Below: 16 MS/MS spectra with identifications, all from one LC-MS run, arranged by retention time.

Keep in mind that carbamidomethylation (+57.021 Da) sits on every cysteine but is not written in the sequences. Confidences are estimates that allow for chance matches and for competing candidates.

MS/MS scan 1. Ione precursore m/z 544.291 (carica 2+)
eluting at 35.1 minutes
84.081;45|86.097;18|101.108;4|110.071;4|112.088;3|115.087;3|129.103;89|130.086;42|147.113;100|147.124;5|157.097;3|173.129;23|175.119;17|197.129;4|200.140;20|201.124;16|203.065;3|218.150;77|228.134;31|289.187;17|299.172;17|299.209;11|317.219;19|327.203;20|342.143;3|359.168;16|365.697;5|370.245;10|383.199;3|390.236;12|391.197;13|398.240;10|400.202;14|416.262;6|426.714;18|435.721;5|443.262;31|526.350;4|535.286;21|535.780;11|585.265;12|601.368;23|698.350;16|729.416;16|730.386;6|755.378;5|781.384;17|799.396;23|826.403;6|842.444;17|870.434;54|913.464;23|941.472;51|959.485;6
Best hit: SDRPELTAAK
How sure: 0.99
Bond coverage: 7 of 9
Residues whose order the peaks leave open: S1-D2, P4-E5
Annotation:
84.081;45 imm K-NH3|86.097;18 imm L/I|101.108;4 imm K|110.071;4 none|112.088;3 imm R-NH3|115.087;3 none|129.103;89 y1-H2O|130.086;42 y1-NH3|147.113;100 y1|147.124;5 none|157.097;3 none|173.129;23 none|175.119;17 none|197.129;4 none|200.140;20 y2-H2O|201.124;16 y2-NH3|203.065;3 b2|218.150;77 y2|228.134;31 none|289.187;17 y3|299.172;17 none|299.209;11 none|317.219;19 none|327.203;20 none|342.143;3 b3-NH3|359.168;16 b3|365.697;5 none|370.245;10 none|383.199;3 none|390.236;12 y4|391.197;13 b7-H2O++|398.240;10 none|400.202;14 b7++|416.262;6 none|426.714;18 b8-H2O++|435.721;5 b8++|443.262;31 y8++|526.350;4 none|535.286;21 parent-H2O++|535.780;11 parent-NH3++|585.265;12 b5|601.368;23 none|698.350;16 b6|729.416;16 y7|730.386;6 none|755.378;5 none|781.384;17 b7-H2O|799.396;23 b7|826.403;6 none|842.444;17 a8|870.434;54 b8|913.464;23 none|941.472;51 b9|959.485;6 none

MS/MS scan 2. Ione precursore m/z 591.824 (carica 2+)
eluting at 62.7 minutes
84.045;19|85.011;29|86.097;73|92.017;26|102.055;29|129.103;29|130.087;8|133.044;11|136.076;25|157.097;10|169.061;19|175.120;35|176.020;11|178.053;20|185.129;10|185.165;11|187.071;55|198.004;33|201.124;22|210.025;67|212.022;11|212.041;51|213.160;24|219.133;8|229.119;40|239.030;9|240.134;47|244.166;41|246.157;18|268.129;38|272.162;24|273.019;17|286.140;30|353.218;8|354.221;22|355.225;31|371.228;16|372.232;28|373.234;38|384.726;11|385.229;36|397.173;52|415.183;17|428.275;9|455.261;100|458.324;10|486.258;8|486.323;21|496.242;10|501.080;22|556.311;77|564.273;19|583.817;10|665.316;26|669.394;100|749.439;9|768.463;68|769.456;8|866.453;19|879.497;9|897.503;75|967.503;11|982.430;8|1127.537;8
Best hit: EGVEVITPNPK
How sure: 0.99
Bond coverage: 7 of 10
Residues whose order the peaks leave open: E1-G2, P8-N9, P10-K11
Annotation:
84.045;19 imm E-H2O|85.011;29 none|86.097;73 imm L/I|92.017;26 none|102.055;29 a1|129.103;29 y1-H2O|130.087;8 y1-NH3|133.044;11 none|136.076;25 none|157.097;10 internal GV|169.061;19 b2-H2O|175.120;35 none|176.020;11 none|178.053;20 none|185.129;10 none|185.165;11 internal VI-CO|187.071;55 b2|198.004;33 none|201.124;22 internal VE-CO|210.025;67 none|212.022;11 none|212.041;51 none|213.160;24 internal VI|219.133;8 none|229.119;40 internal VE|239.030;9 none|240.134;47 none|244.166;41 y2|246.157;18 none|268.129;38 b3-H2O|272.162;24 none|273.019;17 none|286.140;30 b3|353.218;8 none|354.221;22 none|355.225;31 none|371.228;16 none|372.232;28 none|373.234;38 none|384.726;11 none|385.229;36 none|397.173;52 b4-H2O|415.183;17 b4|428.275;9 none|455.261;100 y4|458.324;10 none|486.258;8 none|486.323;21 none|496.242;10 b5-H2O|501.080;22 none|556.311;77 y5|564.273;19 none|583.817;10 none|665.316;26 none|669.394;100 y6|749.439;9 none|768.463;68 y7|769.456;8 none|866.453;19 none|879.497;9 y8-H2O|897.503;75 y8|967.503;11 none|982.430;8 none|1127.537;8 none

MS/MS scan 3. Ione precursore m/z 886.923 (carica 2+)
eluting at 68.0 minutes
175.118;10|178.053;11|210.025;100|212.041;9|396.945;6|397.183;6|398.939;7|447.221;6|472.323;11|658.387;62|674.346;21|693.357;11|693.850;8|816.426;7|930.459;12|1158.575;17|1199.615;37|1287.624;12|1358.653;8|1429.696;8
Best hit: GASQAAEDINAAGGINGEK
How sure: 0.90
Bond coverage: 8 of 18
Residues whose order the peaks leave open: G1-Q4, D8-I9, G13-I15, N16-K19
Annotation:
175.118;10 none|178.053;11 none|210.025;100 none|212.041;9 none|396.945;6 none|397.183;6 b5-H2O|398.939;7 none|447.221;6 y4|472.323;11 none|658.387;62 none|674.346;21 y7|693.357;11 none|693.850;8 none|816.426;7 y9|930.459;12 y10|1158.575;17 y12|1199.615;37 none|1287.624;12 y13|1358.653;8 y14|1429.696;8 y15

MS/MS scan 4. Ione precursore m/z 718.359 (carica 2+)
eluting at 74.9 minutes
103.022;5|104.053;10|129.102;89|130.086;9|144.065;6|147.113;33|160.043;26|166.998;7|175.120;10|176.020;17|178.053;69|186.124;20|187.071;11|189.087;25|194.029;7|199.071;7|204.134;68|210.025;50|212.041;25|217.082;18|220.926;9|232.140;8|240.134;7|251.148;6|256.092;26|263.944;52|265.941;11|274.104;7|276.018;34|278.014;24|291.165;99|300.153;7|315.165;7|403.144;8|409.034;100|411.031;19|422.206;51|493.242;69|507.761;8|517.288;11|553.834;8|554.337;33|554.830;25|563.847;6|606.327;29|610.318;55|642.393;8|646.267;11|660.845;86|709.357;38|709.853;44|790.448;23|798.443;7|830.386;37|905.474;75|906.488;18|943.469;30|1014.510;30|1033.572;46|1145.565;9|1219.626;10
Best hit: DTGEKDALIAMSGK
How sure: 0.99
Bond coverage: 12 of 13
Residues whose order the peaks leave open: A7-L8
Annotation:
103.022;5 none|104.053;10 imm M|129.102;89 y1-H2O|130.086;9 y1-NH3|144.065;6 none|147.113;33 y1|160.043;26 none|166.998;7 none|175.120;10 none|176.020;17 none|178.053;69 none|186.124;20 y2-H2O|187.071;11 internal GE|189.087;25 a2|194.029;7 none|199.071;7 b2-H2O|204.134;68 y2|210.025;50 none|212.041;25 none|217.082;18 b2|220.926;9 none|232.140;8 none|240.134;7 none|251.148;6 none|256.092;26 b3-H2O|263.944;52 none|265.941;11 none|274.104;7 b3|276.018;34 none|278.014;24 none|291.165;99 y3|300.153;7 internal DAL|315.165;7 internal GEK|403.144;8 b4|409.034;100 none|411.031;19 none|422.206;51 y4|493.242;69 y5|507.761;8 b10++|517.288;11 y10++|553.834;8 none|554.337;33 none|554.830;25 none|563.847;6 none|606.327;29 y6|610.318;55 y12++|642.393;8 none|646.267;11 b6|660.845;86 y13++|709.357;38 parent-H2O++|709.853;44 parent-H2O++ M+1|790.448;23 y8|798.443;7 none|830.386;37 b8|905.474;75 y9|906.488;18 none|943.469;30 b9|1014.510;30 b10|1033.572;46 y10|1145.565;9 none|1219.626;10 y12

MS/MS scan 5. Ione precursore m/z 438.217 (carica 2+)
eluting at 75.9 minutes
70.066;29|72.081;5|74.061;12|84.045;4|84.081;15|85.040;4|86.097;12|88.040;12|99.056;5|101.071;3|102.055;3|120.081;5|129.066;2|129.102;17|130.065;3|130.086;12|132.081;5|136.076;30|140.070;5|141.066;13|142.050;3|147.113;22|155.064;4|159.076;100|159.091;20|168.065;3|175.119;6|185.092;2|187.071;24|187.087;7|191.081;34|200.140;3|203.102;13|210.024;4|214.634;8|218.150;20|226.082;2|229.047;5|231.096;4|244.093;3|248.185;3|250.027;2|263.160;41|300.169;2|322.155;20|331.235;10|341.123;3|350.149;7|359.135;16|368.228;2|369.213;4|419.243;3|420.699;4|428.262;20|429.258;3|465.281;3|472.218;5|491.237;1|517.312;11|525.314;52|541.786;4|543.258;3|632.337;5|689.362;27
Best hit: DAGDWLAK
How sure: 0.99
Bond coverage: 6 of 7
Residues whose order the peaks leave open: D1-A2
Annotation:
70.066;29 none|72.081;5 none|74.061;12 none|84.045;4 none|84.081;15 imm K-NH3|85.040;4 none|86.097;12 imm L/I|88.040;12 a1|99.056;5 none|101.071;3 none|102.055;3 none|120.081;5 none|129.066;2 none|129.102;17 y1-H2O|130.065;3 none|130.086;12 y1-NH3|132.081;5 none|136.076;30 none|140.070;5 none|141.066;13 none|142.050;3 none|147.113;22 y1|155.064;4 none|159.076;100 a2|159.091;20 imm W|168.065;3 none|175.119;6 none|185.092;2 none|187.071;24 b2|187.087;7 none|191.081;34 none|200.140;3 y2-H2O|203.102;13 none|210.024;4 none|214.634;8 none|218.150;20 y2|226.082;2 b3-H2O|229.047;5 none|231.096;4 none|244.093;3 b3|248.185;3 none|250.027;2 none|263.160;41 none|300.169;2 none|322.155;20 none|331.235;10 y3|341.123;3 none|350.149;7 none|359.135;16 internal GDW|368.228;2 none|369.213;4 none|419.243;3 none|420.699;4 none|428.262;20 none|429.258;3 none|465.281;3 none|472.218;5 internal GDWL|491.237;1 none|517.312;11 y4|525.314;52 none|541.786;4 none|543.258;3 none|632.337;5 y5|689.362;27 y6

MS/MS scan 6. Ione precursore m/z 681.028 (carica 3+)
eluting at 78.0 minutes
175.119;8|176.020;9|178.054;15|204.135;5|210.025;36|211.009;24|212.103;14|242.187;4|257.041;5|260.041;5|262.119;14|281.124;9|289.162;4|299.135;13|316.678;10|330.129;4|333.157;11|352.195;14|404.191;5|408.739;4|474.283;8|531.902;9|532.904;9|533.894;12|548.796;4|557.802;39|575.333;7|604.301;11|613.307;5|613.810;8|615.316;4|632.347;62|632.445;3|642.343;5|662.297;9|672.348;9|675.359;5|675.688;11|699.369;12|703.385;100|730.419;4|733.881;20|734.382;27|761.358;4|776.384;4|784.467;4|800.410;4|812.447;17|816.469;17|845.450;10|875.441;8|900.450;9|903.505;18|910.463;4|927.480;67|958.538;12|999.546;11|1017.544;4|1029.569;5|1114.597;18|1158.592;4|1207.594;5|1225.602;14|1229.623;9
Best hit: KLAEEAGIDPNSIAGTGKGGR
How sure: 0.99
Bond coverage: 15 of 20
Residues whose order the peaks leave open: K1-L2, A3-E4, E5-A6, G17-K18
Annotation:
175.119;8 y1|176.020;9 none|178.054;15 none|204.135;5 none|210.025;36 none|211.009;24 none|212.103;14 internal PN|242.187;4 b2|257.041;5 none|260.041;5 none|262.119;14 none|281.124;9 internal PNS-H2O|289.162;4 y3|299.135;13 internal PNS|316.678;10 y7++|330.129;4 internal AEE|333.157;11 none|352.195;14 y8++|404.191;5 none|408.739;4 y9++|474.283;8 y5|531.902;9 none|532.904;9 none|533.894;12 none|548.796;4 y12-H2O++|557.802;39 y12++|575.333;7 y6|604.301;11 b12-H2O++|613.307;5 b12++|613.810;8 none|615.316;4 y13++|632.347;62 y7|632.445;3 none|642.343;5 b6|662.297;9 none|672.348;9 none|675.359;5 parent-NH3+++|675.688;11 parent-NH3+++ M+1|699.369;12 b7|703.385;100 y8|730.419;4 none|733.881;20 b15++|734.382;27 b15++ M+1|761.358;4 none|776.384;4 none|784.467;4 none|800.410;4 y17++|812.447;17 b8|816.469;17 y9|845.450;10 none|875.441;8 none|900.450;9 y19++|903.505;18 y10|910.463;4 none|927.480;67 b9|958.538;12 none|999.546;11 none|1017.544;4 y11|1029.569;5 none|1114.597;18 y12|1158.592;4 none|1207.594;5 b12-H2O|1225.602;14 b12|1229.623;9 y13

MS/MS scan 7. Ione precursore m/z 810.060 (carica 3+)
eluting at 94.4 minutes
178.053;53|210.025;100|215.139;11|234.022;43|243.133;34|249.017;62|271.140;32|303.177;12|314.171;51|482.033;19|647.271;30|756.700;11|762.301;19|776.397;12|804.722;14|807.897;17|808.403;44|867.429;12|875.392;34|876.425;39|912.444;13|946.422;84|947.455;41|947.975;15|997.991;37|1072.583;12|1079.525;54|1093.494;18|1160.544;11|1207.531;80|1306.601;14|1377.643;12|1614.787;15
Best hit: AAQYTAAHPGEVCPAKWKEGEK
How sure: 0.90
Bond coverage: 7 of 21
Residues whose order the peaks leave open: A1-Q3, P9-C13, P14-K16, W17-K22
Annotation:
178.053;53 none|210.025;100 none|215.139;11 none|234.022;43 none|243.133;34 none|249.017;62 none|271.140;32 b3|303.177;12 none|314.171;51 none|482.033;19 none|647.271;30 none|756.700;11 none|762.301;19 none|776.397;12 y6|804.722;14 none|807.897;17 y14++|808.403;44 none|867.429;12 y15-H2O++|875.392;34 none|876.425;39 y15++|912.444;13 none|946.422;84 none|947.455;41 y17++|947.975;15 none|997.991;37 y18++|1072.583;12 y9|1079.525;54 y19++|1093.494;18 none|1160.544;11 none|1207.531;80 none|1306.601;14 none|1377.643;12 none|1614.787;15 y14

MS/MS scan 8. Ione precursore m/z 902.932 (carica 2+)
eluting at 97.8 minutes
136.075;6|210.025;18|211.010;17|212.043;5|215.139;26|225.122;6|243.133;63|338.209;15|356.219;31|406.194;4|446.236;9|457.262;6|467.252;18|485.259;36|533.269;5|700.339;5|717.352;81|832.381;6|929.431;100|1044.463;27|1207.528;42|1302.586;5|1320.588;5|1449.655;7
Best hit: ELIELYDPDPSSGNQK
How sure: 0.99
Bond coverage: 10 of 15
Residues whose order the peaks leave open: E1-L2, P10-S11, G13-K16
Annotation:
136.075;6 imm Y|210.025;18 none|211.010;17 none|212.043;5 none|215.139;26 a2|225.122;6 b2-H2O|243.133;63 b2|338.209;15 b3-H2O|356.219;31 b3|406.194;4 none|446.236;9 y4|457.262;6 none|467.252;18 b4-H2O|485.259;36 b4|533.269;5 y5|700.339;5 y7-NH3|717.352;81 y7|832.381;6 y8|929.431;100 y9|1044.463;27 y10|1207.528;42 y11|1302.586;5 y12-H2O|1320.588;5 y12|1449.655;7 y13

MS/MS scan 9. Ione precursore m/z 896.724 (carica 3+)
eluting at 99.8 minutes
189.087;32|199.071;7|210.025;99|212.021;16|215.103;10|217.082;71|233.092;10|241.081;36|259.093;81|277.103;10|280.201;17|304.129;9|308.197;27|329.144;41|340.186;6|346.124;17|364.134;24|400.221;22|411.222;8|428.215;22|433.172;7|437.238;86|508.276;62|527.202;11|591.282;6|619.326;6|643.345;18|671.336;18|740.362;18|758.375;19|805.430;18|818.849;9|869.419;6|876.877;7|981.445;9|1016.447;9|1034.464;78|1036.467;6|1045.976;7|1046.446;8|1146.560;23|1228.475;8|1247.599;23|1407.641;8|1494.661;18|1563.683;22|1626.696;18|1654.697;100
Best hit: VDNVYGDRNLTCSCPPIEAYSEE
How sure: 0.99
Bond coverage: 14 of 22
Residues whose order the peaks leave open: V1-D2, G6-L10, P15-I17
Annotation:
189.087;32 internal SE-CO|199.071;7 internal SE-H2O|210.025;99 none|212.021;16 none|215.103;10 b2|217.082;71 internal SE|233.092;10 none|241.081;36 none|259.093;81 y2-H2O|277.103;10 y2|280.201;17 none|304.129;9 none|308.197;27 internal PPI|329.144;41 b3|340.186;6 internal PIE|346.124;17 y3-H2O|364.134;24 y3|400.221;22 a4|411.222;8 internal PIEA|428.215;22 b4|433.172;7 none|437.238;86 internal PPIE|508.276;62 internal PPIEA|527.202;11 y4|591.282;6 b5|619.326;6 none|643.345;18 none|671.336;18 internal PPIEAY|740.362;18 none|758.375;19 none|805.430;18 none|818.849;9 b14-H2O++|869.419;6 none|876.877;7 none|981.445;9 b17++|1016.447;9 b9-NH3|1034.464;78 y9|1036.467;6 none|1045.976;7 b18++|1046.446;8 none|1146.560;23 b10|1228.475;8 none|1247.599;23 b11|1407.641;8 b12|1494.661;18 b13|1563.683;22 none|1626.696;18 a14|1654.697;100 b14

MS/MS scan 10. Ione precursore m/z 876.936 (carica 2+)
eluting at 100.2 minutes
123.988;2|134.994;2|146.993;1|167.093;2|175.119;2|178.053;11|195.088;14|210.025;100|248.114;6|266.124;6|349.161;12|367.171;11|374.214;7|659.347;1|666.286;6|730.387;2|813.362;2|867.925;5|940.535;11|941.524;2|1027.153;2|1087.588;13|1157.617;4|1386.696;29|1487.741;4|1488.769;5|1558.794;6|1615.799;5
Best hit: HGATPSDFPLAGLDQAR
How sure: 0.99
Bond coverage: 10 of 16
Residues whose order the peaks leave open: P5-D7, P9-L10, G12-D14, Q15-A16
Annotation:
123.988;2 none|134.994;2 none|146.993;1 none|167.093;2 a2|175.119;2 y1|178.053;11 none|195.088;14 b2|210.025;100 none|248.114;6 b3-H2O|266.124;6 b3|349.161;12 b4-H2O|367.171;11 b4|374.214;7 y3|659.347;1 y6|666.286;6 b7|730.387;2 y7|813.362;2 b8|867.925;5 parent-H2O++|940.535;11 y9|941.524;2 none|1027.153;2 none|1087.588;13 y10|1157.617;4 none|1386.696;29 y13|1487.741;4 y14|1488.769;5 none|1558.794;6 y15|1615.799;5 y16

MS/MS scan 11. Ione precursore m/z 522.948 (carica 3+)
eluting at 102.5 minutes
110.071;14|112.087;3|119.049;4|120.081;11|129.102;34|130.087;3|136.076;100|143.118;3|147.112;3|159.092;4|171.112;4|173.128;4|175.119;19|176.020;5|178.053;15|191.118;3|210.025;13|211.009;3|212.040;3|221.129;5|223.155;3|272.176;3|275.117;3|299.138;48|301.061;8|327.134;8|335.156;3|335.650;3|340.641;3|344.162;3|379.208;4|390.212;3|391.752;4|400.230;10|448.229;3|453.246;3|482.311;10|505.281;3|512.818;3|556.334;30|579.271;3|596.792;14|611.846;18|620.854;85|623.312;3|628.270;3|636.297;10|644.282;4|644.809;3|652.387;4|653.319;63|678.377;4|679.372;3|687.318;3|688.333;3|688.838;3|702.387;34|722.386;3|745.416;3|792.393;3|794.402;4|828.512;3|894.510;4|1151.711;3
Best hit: YYESIELLRPAGR
How sure: 0.99
Bond coverage: 7 of 12
Residues whose order the peaks leave open: E3-S4, I5-E6, P10-G12
Annotation:
110.071;14 none|112.087;3 imm R-NH3|119.049;4 none|120.081;11 none|129.102;34 none|130.087;3 none|136.076;100 imm Y|143.118;3 none|147.112;3 none|159.092;4 none|171.112;4 none|173.128;4 none|175.119;19 y1|176.020;5 none|178.053;15 none|191.118;3 none|210.025;13 none|211.009;3 none|212.040;3 none|221.129;5 none|223.155;3 none|272.176;3 none|275.117;3 none|299.138;48 a2|301.061;8 none|327.134;8 b2|335.156;3 none|335.650;3 none|340.641;3 none|344.162;3 none|379.208;4 none|390.212;3 none|391.752;4 y7++|400.230;10 y4|448.229;3 none|453.246;3 none|482.311;10 none|505.281;3 none|512.818;3 y9++|556.334;30 y5|579.271;3 none|596.792;14 none|611.846;18 y11-H2O++|620.854;85 y11++|623.312;3 none|628.270;3 none|636.297;10 none|644.282;4 none|644.809;3 none|652.387;4 y6-NH3|653.319;63 none|678.377;4 none|679.372;3 none|687.318;3 none|688.333;3 none|688.838;3 none|702.387;34 y12++|722.386;3 none|745.416;3 none|792.393;3 none|794.402;4 none|828.512;3 none|894.510;4 y8-NH3|1151.711;3 none

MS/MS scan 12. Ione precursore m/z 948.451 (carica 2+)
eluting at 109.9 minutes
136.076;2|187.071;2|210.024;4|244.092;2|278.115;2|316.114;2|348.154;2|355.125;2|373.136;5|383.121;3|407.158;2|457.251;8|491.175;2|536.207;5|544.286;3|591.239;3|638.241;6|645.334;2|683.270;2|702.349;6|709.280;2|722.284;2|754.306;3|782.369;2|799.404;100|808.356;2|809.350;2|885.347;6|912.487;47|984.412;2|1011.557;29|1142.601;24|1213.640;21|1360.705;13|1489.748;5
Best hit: YGGEEFAMVLPGTSPGGAR
How sure: 0.99
Bond coverage: 12 of 18
Residues whose order the peaks leave open: Y1-G3, P15-R19
Annotation:
136.076;2 imm Y|187.071;2 internal GE|210.024;4 none|244.092;2 internal GGE|278.115;2 b3|316.114;2 internal GEE|348.154;2 internal EFA|355.125;2 none|373.136;5 internal GGEE|383.121;3 none|407.158;2 b4|457.251;8 y5|491.175;2 none|536.207;5 b5|544.286;3 y6|591.239;3 none|638.241;6 none|645.334;2 y7|683.270;2 b6|702.349;6 y8|709.280;2 none|722.284;2 none|754.306;3 b7|782.369;2 y9-NH3|799.404;100 y9|808.356;2 none|809.350;2 none|885.347;6 b8|912.487;47 y10|984.412;2 b9|1011.557;29 y11|1142.601;24 y12|1213.640;21 y13|1360.705;13 y14|1489.748;5 y15

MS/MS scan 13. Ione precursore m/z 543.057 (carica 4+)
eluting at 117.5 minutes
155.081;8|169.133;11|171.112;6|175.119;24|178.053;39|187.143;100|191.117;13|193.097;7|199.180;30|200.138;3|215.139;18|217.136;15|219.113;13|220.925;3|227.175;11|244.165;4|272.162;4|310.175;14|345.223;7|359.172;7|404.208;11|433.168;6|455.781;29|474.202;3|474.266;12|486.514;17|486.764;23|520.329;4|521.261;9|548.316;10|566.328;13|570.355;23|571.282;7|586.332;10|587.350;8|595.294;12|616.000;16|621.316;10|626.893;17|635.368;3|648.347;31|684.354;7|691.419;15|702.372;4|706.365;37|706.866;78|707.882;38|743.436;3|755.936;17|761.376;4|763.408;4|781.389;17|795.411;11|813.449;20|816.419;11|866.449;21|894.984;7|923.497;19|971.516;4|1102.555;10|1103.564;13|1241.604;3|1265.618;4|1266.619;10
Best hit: ILPGYDEELTKPVAQALRR
How sure: 0.99
Bond coverage: 11 of 18
Residues whose order the peaks leave open: T10-K11, P12-A14, Q15-R18
Annotation:
155.081;8 none|169.133;11 none|171.112;6 none|175.119;24 y1|178.053;39 none|187.143;100 none|191.117;13 none|193.097;7 none|199.180;30 a2|200.138;3 none|215.139;18 y5+++|217.136;15 none|219.113;13 none|220.925;3 none|227.175;11 b2|244.165;4 none|272.162;4 none|310.175;14 none|345.223;7 none|359.172;7 none|404.208;11 none|433.168;6 none|455.781;29 y8++|474.202;3 none|474.266;12 none|486.514;17 y17++++|486.764;23 y17++++ M+1|520.329;4 none|521.261;9 none|548.316;10 none|566.328;13 none|570.355;23 y10++|571.282;7 none|586.332;10 none|587.350;8 none|595.294;12 none|616.000;16 y16+++|621.316;10 b11-H2O++|626.893;17 y11++|635.368;3 none|648.347;31 y17+++|684.354;7 none|691.419;15 y12++|702.372;4 none|706.365;37 none|706.866;78 none|707.882;38 none|743.436;3 none|755.936;17 y13++|761.376;4 none|763.408;4 none|781.389;17 none|795.411;11 none|813.449;20 y14++|816.419;11 none|866.449;21 none|894.984;7 y15++|923.497;19 y16++|971.516;4 none|1102.555;10 none|1103.564;13 none|1241.604;3 none|1265.618;4 none|1266.619;10 none

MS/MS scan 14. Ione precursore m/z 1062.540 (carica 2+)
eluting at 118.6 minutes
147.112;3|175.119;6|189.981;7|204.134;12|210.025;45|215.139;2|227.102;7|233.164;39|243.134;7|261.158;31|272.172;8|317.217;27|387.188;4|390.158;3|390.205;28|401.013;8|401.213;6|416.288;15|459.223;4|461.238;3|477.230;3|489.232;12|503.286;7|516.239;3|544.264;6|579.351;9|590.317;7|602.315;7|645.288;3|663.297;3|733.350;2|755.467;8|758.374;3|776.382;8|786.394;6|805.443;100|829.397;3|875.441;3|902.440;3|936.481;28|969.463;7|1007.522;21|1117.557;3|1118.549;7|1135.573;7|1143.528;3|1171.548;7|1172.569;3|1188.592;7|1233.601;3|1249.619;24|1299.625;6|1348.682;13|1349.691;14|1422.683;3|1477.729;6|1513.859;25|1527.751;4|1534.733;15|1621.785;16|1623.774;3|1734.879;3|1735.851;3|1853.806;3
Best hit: FIELSGEVNQAMPEYVLGK
How sure: 0.99
Bond coverage: 16 of 18
Residues whose order the peaks leave open: F1-I2, P13-E14
Annotation:
147.112;3 y1|175.119;6 none|189.981;7 none|204.134;12 y2|210.025;45 none|215.139;2 internal IE-CO|227.102;7 internal PE|233.164;39 a2|243.134;7 internal IE|261.158;31 b2|272.172;8 none|317.217;27 y3|387.188;4 internal ELSG|390.158;3 none|390.205;28 b3|401.013;8 none|401.213;6 none|416.288;15 y4|459.223;4 none|461.238;3 none|477.230;3 none|489.232;12 internal PEYV|503.286;7 b4|516.239;3 none|544.264;6 none|579.351;9 y5|590.317;7 b5|602.315;7 internal PEYVL|645.288;3 none|663.297;3 none|733.350;2 none|755.467;8 none|758.374;3 b7-H2O|776.382;8 b7|786.394;6 none|805.443;100 y7|829.397;3 none|875.441;3 b8|902.440;3 none|936.481;28 y8|969.463;7 none|1007.522;21 y9|1117.557;3 b10|1118.549;7 y10-NH3|1135.573;7 y10|1143.528;3 none|1171.548;7 b11-NH3|1172.569;3 none|1188.592;7 b11|1233.601;3 none|1249.619;24 y11|1299.625;6 none|1348.682;13 y12|1349.691;14 y12 M+1|1422.683;3 none|1477.729;6 y13|1513.859;25 none|1527.751;4 none|1534.733;15 y14|1621.785;16 y15|1623.774;3 none|1734.879;3 y16|1735.851;3 none|1853.806;3 none

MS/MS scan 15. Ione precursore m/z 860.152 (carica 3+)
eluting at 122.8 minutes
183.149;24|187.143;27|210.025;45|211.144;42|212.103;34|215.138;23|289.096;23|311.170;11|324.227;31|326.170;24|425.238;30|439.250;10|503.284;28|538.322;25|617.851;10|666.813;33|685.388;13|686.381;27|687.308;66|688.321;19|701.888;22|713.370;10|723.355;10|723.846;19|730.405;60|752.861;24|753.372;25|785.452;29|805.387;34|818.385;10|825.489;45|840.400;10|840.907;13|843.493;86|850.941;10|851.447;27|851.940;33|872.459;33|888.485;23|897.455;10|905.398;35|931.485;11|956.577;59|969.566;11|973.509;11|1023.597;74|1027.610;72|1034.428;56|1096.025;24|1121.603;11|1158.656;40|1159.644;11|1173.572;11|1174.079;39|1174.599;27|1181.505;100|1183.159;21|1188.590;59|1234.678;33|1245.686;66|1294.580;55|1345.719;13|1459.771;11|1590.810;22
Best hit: LTGNAIRVPTPNVSMAILNLNLEK
How sure: 0.90
Bond coverage: 11 of 23
Residues whose order the peaks leave open: L1-T2, G3-V8, P9-T10, P11-N12, N19-L20, N21-K24
Annotation:
183.149;24 none|187.143;27 a2|210.025;45 none|211.144;42 none|212.103;34 none|215.138;23 b2|289.096;23 none|311.170;11 internal PNV|324.227;31 none|326.170;24 none|425.238;30 none|439.250;10 none|503.284;28 y4|538.322;25 none|617.851;10 b12++|666.813;33 none|685.388;13 none|686.381;27 none|687.308;66 none|688.321;19 none|701.888;22 b14-H2O++|713.370;10 y6-NH3|723.355;10 none|723.846;19 none|730.405;60 y6|752.861;24 none|753.372;25 none|785.452;29 none|805.387;34 none|818.385;10 none|825.489;45 b8|840.400;10 none|840.907;13 none|843.493;86 y7|850.941;10 none|851.447;27 none|851.940;33 none|872.459;33 none|888.485;23 none|897.455;10 none|905.398;35 none|931.485;11 none|956.577;59 y8|969.566;11 none|973.509;11 none|1023.597;74 b10|1027.610;72 y9|1034.428;56 none|1096.025;24 none|1121.603;11 none|1158.656;40 y10|1159.644;11 none|1173.572;11 none|1174.079;39 none|1174.599;27 none|1181.505;100 none|1183.159;21 none|1188.590;59 none|1234.678;33 b12|1245.686;66 y11|1294.580;55 none|1345.719;13 none|1459.771;11 none|1590.810;22 none

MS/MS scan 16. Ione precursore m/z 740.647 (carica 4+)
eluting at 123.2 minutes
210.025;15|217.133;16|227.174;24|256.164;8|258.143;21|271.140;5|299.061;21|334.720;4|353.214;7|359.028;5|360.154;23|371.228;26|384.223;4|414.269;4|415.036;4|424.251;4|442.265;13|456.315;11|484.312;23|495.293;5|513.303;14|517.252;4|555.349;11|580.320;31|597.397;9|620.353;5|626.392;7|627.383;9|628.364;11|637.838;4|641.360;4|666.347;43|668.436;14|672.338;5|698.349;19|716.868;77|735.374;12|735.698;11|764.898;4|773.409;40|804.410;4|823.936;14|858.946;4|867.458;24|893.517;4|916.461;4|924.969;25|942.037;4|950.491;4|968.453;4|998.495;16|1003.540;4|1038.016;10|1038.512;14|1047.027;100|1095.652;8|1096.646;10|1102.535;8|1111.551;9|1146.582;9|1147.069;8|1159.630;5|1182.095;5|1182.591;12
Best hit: LLSGLLAAQPFDSTLTGDASLSKRPMNR
How sure: 0.99
Bond coverage: 16 of 27
Residues whose order the peaks leave open: S3-G4, A8-Q9, A19-R24, P25-R28
Annotation:
210.025;15 none|217.133;16 none|227.174;24 b2|256.164;8 internal LAA|258.143;21 internal LSG|271.140;5 internal AAQ|299.061;21 none|334.720;4 none|353.214;7 b4-H2O|359.028;5 none|360.154;23 internal PFD|371.228;26 b4|384.223;4 internal LAAQ|414.269;4 none|415.036;4 none|424.251;4 none|442.265;13 none|456.315;11 a5|484.312;23 b5|495.293;5 none|513.303;14 none|517.252;4 y4|555.349;11 none|580.320;31 y10++|597.397;9 b6|620.353;5 none|626.392;7 none|627.383;9 none|628.364;11 none|637.838;4 y11++|641.360;4 none|666.347;43 y12++|668.436;14 b7|672.338;5 none|698.349;19 y19+++|716.868;77 y13++|735.374;12 none|735.698;11 none|764.898;4 y14-NH3++|773.409;40 y14++|804.410;4 none|823.936;14 y15++|858.946;4 y16-NH3++|867.458;24 y16++|893.517;4 none|916.461;4 y17-NH3++|924.969;25 y17++|942.037;4 none|950.491;4 none|968.453;4 none|998.495;16 y18++|1003.540;4 none|1038.016;10 y19-H2O++|1038.512;14 y19-NH3++|1047.027;100 y19++|1095.652;8 none|1096.646;10 none|1102.535;8 y20-NH3++|1111.551;9 none|1146.582;9 y21++|1147.069;8 none|1159.630;5 y10|1182.095;5 y22++|1182.591;12 y22++ M+1

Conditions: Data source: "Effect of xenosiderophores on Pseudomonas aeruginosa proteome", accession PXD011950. In terms of species, the sample is from Pseudomonas aeruginosa PAO1. Sample details: strain: PAO1; material: cell lysate; medium: iron-starvation medium. Proteolysis: trypsin. Tandem mass spectra were obtained on Q Exactive.